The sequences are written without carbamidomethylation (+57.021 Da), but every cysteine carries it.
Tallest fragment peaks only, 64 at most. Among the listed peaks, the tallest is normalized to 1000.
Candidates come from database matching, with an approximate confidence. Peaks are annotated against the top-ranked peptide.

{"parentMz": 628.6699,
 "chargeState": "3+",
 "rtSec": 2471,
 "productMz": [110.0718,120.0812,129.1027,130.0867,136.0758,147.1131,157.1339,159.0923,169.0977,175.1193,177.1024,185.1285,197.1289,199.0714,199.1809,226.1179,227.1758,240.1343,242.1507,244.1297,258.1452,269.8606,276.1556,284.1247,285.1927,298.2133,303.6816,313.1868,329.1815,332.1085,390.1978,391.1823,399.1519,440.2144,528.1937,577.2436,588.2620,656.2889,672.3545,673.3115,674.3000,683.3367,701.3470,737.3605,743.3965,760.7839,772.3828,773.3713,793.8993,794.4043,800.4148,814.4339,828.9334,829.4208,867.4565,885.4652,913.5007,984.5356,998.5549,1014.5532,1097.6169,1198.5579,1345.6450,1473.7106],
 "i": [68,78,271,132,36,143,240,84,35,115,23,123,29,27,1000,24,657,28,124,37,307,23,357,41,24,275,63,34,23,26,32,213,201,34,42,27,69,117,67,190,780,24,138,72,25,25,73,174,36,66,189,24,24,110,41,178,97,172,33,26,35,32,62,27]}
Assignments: -
Shortlist: unknown
Neutral mass: 1882.988 Da

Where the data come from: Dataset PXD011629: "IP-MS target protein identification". The sample: material: SDS-PAGE gel band of immunoprecipitate; treatment: immunoprecipitation with monoclonal antibody; extract: antibody pull-down, in-gel digest. Digestion was done with trypsin. Fragmentation technique: HCD.